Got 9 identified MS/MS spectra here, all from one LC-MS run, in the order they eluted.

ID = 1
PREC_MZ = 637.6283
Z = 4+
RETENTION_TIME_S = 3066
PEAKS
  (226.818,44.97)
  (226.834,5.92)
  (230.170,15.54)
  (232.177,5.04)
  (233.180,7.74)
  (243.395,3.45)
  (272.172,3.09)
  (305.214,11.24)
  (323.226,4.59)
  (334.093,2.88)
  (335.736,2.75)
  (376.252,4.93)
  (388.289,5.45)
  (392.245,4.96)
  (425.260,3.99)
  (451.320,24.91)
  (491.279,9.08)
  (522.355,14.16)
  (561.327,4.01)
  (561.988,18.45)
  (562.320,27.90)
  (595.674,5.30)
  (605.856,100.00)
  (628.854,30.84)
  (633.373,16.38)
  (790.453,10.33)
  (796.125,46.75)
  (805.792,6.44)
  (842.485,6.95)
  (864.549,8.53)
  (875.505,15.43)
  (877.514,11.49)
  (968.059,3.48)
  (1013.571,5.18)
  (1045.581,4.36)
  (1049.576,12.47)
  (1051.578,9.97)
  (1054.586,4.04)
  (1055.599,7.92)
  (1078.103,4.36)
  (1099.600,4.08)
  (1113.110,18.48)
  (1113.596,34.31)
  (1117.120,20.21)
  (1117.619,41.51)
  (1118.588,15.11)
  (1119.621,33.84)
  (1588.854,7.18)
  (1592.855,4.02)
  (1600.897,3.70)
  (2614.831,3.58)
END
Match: [TMTpro]-SSTLREASK[TMTpro]DTLQAK[TMTpro]
Match probability: 0.99
Calculated mass: 2546.4850 Da; Error: -0.3 ppm
Ion assignments: 451.320 [y1 +K[TMTpro]], 522.355 [y2 +A], 864.549 [y5 +TLQ], 392.245 [b1 +[TMTpro]-S], 425.260 [b5²⁺], 1049.576 [b7 +EA], 842.485 [b10²⁺ +SK[TMTpro]D], 561.988 [b10³⁺], 595.674 [b11³⁺ +T], 633.373 [b12³⁺ +L], 1013.571 [b13²⁺ +Q], 562.320 [b3-H2O], 305.214 [cleaved tag]

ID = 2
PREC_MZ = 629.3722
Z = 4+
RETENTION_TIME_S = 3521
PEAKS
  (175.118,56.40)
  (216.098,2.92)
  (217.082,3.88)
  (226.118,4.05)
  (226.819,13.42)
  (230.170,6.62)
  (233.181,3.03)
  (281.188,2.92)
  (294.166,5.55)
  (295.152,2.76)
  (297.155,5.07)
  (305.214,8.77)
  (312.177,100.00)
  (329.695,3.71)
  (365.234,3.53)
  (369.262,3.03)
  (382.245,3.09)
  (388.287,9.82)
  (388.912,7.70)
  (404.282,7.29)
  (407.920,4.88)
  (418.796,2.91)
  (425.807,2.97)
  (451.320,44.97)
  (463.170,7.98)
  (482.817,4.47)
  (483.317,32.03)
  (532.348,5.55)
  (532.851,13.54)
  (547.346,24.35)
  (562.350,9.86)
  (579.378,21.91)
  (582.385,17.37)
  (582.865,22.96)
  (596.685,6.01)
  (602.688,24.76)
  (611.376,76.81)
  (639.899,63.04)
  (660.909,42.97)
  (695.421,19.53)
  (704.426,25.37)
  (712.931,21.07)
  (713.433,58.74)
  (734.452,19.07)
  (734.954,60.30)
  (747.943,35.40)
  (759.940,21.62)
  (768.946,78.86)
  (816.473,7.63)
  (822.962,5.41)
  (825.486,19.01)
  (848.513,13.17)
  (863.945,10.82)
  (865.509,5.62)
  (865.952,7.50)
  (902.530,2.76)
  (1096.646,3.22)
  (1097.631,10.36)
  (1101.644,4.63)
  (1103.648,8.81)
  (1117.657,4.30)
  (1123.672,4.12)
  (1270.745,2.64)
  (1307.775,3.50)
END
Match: [TMTpro]-K[TMTpro]LDQAGVSELATNQK[TMTpro]
Match probability: 0.99
Calculated mass: 2513.4635 Da; Error: -1.5 ppm
Ion assignments: 451.320 [y1 +K[TMTpro]], 579.378 [y2 +Q], 865.509 [y5 +ATN], 369.262 [b1²⁺ +[TMTpro]-K[TMTpro]], 425.807 [b2²⁺ +L], 483.317 [b3²⁺ +D], 547.346 [b4²⁺ +Q], 582.865 [b5²⁺ +A], 611.376 [b6²⁺ +G], 660.909 [b7²⁺ +V], 704.426 [b8²⁺ +S], 768.946 [b9²⁺ +E], 825.486 [b10²⁺ +L], 562.350 [y2-NH3], 695.421 [b8-H2O²⁺], 759.940 [b9-H2O²⁺], 902.530 [b12-H2O²⁺], 216.098 [internal-TN], 217.082 [internal-SE], 305.214 [cleaved tag]

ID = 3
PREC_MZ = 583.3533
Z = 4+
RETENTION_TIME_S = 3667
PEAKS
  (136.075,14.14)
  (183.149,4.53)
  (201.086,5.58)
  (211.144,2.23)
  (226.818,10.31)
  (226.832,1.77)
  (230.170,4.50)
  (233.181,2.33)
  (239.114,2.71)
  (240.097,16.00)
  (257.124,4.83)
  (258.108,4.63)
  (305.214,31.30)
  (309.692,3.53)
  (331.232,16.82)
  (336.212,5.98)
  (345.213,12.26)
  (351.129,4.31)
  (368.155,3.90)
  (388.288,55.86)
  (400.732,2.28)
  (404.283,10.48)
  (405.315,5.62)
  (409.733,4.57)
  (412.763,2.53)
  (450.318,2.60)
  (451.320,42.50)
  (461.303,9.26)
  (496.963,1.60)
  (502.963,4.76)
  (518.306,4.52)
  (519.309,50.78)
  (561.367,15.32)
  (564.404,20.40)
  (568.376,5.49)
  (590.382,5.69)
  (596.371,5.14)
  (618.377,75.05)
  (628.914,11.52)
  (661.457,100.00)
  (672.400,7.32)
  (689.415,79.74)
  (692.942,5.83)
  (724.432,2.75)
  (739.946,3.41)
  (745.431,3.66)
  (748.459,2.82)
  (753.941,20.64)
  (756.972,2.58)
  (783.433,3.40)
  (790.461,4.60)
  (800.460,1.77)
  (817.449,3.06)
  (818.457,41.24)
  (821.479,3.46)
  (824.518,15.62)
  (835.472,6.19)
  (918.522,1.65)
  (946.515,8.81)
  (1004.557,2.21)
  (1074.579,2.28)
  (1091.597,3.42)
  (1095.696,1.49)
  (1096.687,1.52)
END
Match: [TMTpro]-VDVAEQQK[TMTpro]YPLK[TMTpro]
Match probability: 0.99
Calculated mass: 2329.3827 Da; Error: +0.6 ppm
Ion assignments: 451.320 [y1 +K[TMTpro]], 564.404 [y2 +L], 661.457 [y3 +P], 331.232 [y3²⁺], 824.518 [y4 +Y], 412.763 [y4²⁺], 628.914 [y5²⁺ +K[TMTpro]], 692.942 [y6²⁺ +Q], 756.972 [y7²⁺ +Q], 404.283 [b1 +[TMTpro]-V], 519.309 [b2 +D], 618.377 [b3 +V], 689.415 [b4 +A], 818.457 [b5 +E], 946.515 [b6 +Q], 1074.579 [b7 +Q], 753.941 [b8²⁺ +K[TMTpro]], 835.472 [b9²⁺ +Y], 748.459 [y7-NH3²⁺], 745.431 [b8-NH3²⁺], 590.382 [a3], 790.461 [a5], 918.522 [a6], 183.149 [internal-PL-CO], 201.086 [internal-AE], 211.144 [internal-PL], 240.097 [internal-EQ-H2O], 257.124 [internal-QQ], 258.108 [internal-EQ], 561.367 [internal-QK[TMTpro]], 568.376 [internal-K[TMTpro]Y-CO], 596.371 [internal-K[TMTpro]Y], 724.432 [internal-QK[TMTpro]Y], 821.479 [internal-QK[TMTpro]YP], 136.075 [imm(Y)], 305.214 [cleaved tag]

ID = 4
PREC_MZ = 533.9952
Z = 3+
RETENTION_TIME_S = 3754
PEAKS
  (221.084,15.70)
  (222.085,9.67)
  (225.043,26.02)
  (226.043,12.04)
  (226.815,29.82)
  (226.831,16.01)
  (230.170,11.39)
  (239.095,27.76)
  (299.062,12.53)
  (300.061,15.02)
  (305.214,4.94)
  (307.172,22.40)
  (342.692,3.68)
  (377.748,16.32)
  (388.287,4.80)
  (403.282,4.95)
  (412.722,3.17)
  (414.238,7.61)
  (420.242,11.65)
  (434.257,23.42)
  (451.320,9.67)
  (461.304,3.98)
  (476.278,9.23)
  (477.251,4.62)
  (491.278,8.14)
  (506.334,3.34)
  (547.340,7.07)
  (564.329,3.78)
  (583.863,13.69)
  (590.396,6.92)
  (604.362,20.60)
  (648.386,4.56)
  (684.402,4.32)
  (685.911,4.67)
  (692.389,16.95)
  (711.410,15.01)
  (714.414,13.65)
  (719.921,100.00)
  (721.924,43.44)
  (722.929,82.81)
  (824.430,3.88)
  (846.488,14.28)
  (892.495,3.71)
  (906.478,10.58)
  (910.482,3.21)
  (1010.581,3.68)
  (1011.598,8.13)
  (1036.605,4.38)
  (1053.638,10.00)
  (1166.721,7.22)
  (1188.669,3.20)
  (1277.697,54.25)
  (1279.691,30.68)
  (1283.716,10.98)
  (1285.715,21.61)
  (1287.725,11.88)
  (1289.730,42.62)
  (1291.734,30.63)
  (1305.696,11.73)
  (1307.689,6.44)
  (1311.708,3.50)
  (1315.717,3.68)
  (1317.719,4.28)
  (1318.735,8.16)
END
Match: [TMTpro]-EIGLEFK[TMTpro]R
Match probability: 0.90
Calculated mass: 1598.9641 Da; Error: -0.2 ppm
Ion assignments: 377.748 [y3²⁺ +FK[TMTpro]R], 1053.638 [y6 +GLE], 1166.721 [y7 +I], 583.863 [y7²⁺], 434.257 [b1 +[TMTpro]-E], 547.340 [b2 +I], 604.362 [b3 +G], 846.488 [b5 +LE], 590.396 [y2-NH3], 1036.605 [y6-NH3], 305.214 [cleaved tag]

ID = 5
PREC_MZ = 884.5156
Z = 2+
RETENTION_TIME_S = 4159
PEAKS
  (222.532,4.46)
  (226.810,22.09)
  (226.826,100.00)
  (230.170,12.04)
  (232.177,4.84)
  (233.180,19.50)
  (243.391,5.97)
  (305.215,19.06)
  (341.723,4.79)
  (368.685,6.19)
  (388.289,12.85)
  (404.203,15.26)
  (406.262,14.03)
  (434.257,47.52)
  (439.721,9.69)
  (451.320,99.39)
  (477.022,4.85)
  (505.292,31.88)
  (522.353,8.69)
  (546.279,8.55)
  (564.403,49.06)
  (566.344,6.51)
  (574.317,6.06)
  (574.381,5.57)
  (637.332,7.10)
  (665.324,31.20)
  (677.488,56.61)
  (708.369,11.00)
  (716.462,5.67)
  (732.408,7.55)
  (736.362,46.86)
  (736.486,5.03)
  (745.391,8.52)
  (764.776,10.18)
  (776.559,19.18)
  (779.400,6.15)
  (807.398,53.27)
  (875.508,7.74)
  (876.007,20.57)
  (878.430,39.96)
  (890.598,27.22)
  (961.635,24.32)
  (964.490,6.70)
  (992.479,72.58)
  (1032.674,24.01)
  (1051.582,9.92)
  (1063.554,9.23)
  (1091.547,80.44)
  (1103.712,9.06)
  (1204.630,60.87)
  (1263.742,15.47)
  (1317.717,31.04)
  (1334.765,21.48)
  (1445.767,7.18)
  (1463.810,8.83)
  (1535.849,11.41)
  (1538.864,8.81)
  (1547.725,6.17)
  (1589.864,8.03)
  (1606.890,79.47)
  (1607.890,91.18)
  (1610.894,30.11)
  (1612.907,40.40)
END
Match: [TMTpro]-EAC[Carbamidomethyl]AAANVLLK[TMTpro]
Match probability: 0.99
Calculated mass: 1767.0210 Da; Error: -2.5 ppm
Ion assignments: 451.320 [y1 +K[TMTpro]], 564.403 [y2 +L], 677.488 [y3 +L], 776.559 [y4 +V], 890.598 [y5 +N], 961.635 [y6 +A], 1032.674 [y7 +A], 1103.712 [y8 +A], 1263.742 [y9 +C[Carbamidomethyl]], 434.257 [b1 +[TMTpro]-E], 505.292 [b2 +A], 665.324 [b3 +C[Carbamidomethyl]], 736.362 [b4 +A], 807.398 [b5 +A], 878.430 [b6 +A], 992.479 [b7 +N], 1091.547 [b8 +V], 1204.630 [b9 +L], 1317.717 [b10 +L], 406.262 [a1], 637.332 [a3], 708.369 [a4], 779.400 [a5], 964.490 [a7], 1063.554 [a8], 875.508 [precursor-H2O²⁺], 876.007 [precursor-NH3²⁺], 305.215 [cleaved tag]

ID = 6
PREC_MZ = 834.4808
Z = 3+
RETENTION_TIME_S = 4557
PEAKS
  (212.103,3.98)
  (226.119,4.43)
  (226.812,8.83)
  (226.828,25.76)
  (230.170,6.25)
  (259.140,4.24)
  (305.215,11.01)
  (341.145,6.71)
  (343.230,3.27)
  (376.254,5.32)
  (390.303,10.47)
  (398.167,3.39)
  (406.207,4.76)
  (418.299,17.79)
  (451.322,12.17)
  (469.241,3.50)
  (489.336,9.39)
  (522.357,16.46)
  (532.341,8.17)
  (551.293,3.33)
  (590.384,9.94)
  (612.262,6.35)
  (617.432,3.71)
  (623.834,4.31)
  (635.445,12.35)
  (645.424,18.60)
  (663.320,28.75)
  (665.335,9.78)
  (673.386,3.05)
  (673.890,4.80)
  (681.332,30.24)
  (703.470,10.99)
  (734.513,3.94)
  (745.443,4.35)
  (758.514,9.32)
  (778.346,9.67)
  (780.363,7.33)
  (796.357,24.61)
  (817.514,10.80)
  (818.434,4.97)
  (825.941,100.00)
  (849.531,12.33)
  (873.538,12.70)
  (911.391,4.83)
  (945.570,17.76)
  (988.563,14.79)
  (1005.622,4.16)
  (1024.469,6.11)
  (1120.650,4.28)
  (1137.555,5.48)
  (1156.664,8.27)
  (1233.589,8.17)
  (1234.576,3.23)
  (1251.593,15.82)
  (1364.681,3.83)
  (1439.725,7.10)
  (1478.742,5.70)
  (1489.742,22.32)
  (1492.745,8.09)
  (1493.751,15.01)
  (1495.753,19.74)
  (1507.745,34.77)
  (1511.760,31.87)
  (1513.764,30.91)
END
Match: [TMTpro]-AITLNQPNPQDGVDVLAK[TMTpro]
Match probability: 0.99
Calculated mass: 2500.4146 Da; Error: +2.4 ppm
Ion assignments: 451.322 [y1 +K[TMTpro]], 522.357 [y2 +A], 635.445 [y3 +L], 734.513 [y4 +V], 849.531 [y5 +D], 1005.622 [y7 +GV], 1120.650 [y8 +D], 673.386 [y10²⁺ +PQ], 376.254 [b1 +[TMTpro]-A], 489.336 [b2 +I], 590.384 [b3 +T], 703.470 [b4 +L], 817.514 [b5 +N], 945.570 [b6 +Q], 1156.664 [b8 +PN], 617.432 [y3-H2O], 305.215 [cleaved tag], 673.890 [y10²⁺+i]

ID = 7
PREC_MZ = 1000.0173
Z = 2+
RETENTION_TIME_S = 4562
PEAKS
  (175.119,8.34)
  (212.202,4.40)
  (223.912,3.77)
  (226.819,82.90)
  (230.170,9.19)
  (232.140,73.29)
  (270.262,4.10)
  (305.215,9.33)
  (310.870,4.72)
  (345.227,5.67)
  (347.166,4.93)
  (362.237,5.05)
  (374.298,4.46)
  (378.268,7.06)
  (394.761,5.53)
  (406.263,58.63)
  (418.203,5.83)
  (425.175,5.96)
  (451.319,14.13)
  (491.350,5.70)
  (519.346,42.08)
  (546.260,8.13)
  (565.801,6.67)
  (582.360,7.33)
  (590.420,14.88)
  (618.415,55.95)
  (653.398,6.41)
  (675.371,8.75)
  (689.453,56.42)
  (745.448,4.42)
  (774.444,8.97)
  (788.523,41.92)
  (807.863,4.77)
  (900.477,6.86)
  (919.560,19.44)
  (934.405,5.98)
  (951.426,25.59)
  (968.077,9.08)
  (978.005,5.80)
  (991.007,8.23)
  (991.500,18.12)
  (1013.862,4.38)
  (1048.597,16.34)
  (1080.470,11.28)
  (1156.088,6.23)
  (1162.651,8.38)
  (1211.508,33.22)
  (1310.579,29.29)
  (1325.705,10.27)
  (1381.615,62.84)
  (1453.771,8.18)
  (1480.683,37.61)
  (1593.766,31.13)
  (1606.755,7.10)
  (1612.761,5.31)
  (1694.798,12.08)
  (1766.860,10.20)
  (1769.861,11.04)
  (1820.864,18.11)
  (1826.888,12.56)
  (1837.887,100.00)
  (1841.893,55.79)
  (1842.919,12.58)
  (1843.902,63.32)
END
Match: [TMTpro]-TLVAVMENYQQADGR
Match probability: 0.99
Calculated mass: 1998.0165 Da; Error: +1.8 ppm
Ion assignments: 175.119 [y1 +R], 232.140 [y2 +G], 347.166 [y3 +D], 418.203 [y4 +A], 546.260 [y5 +Q], 951.426 [y8 +NYQ], 1080.470 [y9 +E], 1211.508 [y10 +M], 1310.579 [y11 +V], 1381.615 [y12 +A], 1480.683 [y13 +V], 1593.766 [y14 +L], 406.263 [b1 +[TMTpro]-T], 519.346 [b2 +L], 618.415 [b3 +V], 689.453 [b4 +A], 788.523 [b5 +V], 919.560 [b6 +M], 1048.597 [b7 +E], 1162.651 [b8 +N], 1325.705 [b9 +Y], 1453.771 [b10 +Q], 934.405 [y8-NH3], 378.268 [a1], 491.350 [a2], 590.420 [a3], 991.007 [precursor-H2O²⁺], 991.500 [precursor-NH3²⁺], 305.215 [cleaved tag]

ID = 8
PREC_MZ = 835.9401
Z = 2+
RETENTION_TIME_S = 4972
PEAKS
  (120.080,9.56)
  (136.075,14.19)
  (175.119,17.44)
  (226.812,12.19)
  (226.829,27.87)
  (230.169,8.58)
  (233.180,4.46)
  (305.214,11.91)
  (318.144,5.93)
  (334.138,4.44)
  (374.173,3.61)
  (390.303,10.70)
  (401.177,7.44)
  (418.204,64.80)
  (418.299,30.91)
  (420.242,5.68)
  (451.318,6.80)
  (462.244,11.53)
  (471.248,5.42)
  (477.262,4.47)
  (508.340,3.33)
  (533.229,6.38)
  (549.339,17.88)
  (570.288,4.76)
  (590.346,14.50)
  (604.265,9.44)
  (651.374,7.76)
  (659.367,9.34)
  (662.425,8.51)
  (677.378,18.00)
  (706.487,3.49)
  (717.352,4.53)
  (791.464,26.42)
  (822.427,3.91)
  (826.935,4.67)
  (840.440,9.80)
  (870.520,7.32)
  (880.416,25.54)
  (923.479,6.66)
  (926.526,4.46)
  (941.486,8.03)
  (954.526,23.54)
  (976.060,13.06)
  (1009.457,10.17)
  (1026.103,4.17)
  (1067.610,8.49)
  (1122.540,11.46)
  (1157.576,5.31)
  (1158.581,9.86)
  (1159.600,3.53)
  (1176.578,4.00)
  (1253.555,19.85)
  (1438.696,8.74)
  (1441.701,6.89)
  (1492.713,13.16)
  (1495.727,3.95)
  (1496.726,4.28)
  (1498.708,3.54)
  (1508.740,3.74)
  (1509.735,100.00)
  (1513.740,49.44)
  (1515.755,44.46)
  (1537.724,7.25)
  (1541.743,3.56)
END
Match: [TMTpro]-LMLEYIADNER
Match probability: 0.99
Calculated mass: 1669.8670 Da; Error: -0.8 ppm
Ion assignments: 175.119 [y1 +R], 418.204 [y3 +NE], 533.229 [y4 +D], 604.265 [y5 +A], 717.352 [y6 +I], 880.416 [y7 +Y], 1009.457 [y8 +E], 1122.540 [y9 +L], 418.299 [b1 +[TMTpro]-L], 549.339 [b2 +M], 662.425 [b3 +L], 791.464 [b4 +E], 954.526 [b5 +Y], 1067.610 [b6 +I], 401.177 [y3-NH3], 390.303 [a1], 926.526 [a5], 826.935 [precursor-H2O²⁺], 374.173 [internal-MLE], 136.075 [imm(Y)], 305.214 [cleaved tag]
Further peaks fit a co-eluting peptide: [TMTpro]-DGISYTFSIVPNALGK[TMTpro]DDEVRK[TMTpro] [z=4] - 451.318 [y1], 477.262 [b2], 590.346 [b3], 677.378 [b4], 706.487 [y3], 840.440 [b5], 941.486 [b6]

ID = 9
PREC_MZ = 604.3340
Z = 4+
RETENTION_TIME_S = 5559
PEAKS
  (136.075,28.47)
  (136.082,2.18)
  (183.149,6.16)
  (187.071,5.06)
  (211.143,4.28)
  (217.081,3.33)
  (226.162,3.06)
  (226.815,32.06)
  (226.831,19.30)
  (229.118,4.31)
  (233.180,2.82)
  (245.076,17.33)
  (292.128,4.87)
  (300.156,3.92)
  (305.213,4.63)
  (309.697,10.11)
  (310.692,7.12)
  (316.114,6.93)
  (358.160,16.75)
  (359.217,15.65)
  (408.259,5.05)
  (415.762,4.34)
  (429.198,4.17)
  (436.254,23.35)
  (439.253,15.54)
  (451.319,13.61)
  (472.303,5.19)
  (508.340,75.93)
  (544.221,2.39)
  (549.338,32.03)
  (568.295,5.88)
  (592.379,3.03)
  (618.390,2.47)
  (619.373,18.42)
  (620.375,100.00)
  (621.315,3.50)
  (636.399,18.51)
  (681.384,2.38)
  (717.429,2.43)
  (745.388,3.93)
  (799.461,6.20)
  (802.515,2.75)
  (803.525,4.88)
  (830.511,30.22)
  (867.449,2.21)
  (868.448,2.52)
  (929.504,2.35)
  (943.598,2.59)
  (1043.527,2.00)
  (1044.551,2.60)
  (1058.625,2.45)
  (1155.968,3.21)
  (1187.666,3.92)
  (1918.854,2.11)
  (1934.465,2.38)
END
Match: [TMTpro]-MIAPILDEIADEYQGK[TMTpro]
Match probability: 0.99
Calculated mass: 2413.3060 Da; Error: +0.4 ppm
Ion assignments: 451.319 [y1 +K[TMTpro]], 226.162 [y1²⁺], 508.340 [y2 +G], 636.399 [y3 +Q], 799.461 [y4 +Y], 1043.527 [y6 +DE], 436.254 [b1 +[TMTpro]-M], 549.338 [b2 +I], 620.375 [b3 +A], 717.429 [b4 +P], 830.511 [b5 +I], 943.598 [b6 +L], 1058.625 [b7 +D], 1187.666 [b8 +E], 618.390 [y3-H2O], 619.373 [y3-NH3], 408.259 [a1], 592.379 [a3], 802.515 [a5], 183.149 [internal-PI-CO], 187.071 [internal-AD], 211.143 [internal-PI], 217.081 [internal-DE-CO], 229.118 [internal-LD], 245.076 [internal-DE], 292.128 [internal-YQ], 300.156 [internal-IAD], 316.114 [internal-ADE], 358.160 [internal-LDE], 429.198 [internal-DEIA], 439.253 [internal-PILD], 568.295 [internal-PILDE], 681.384 [internal-PILDEI], 136.075 [imm(Y)], 305.213 [cleaved tag]

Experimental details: Digestion protease: trypsin. The experiment used Orbitrap Fusion Lumos as its mass spectrometer.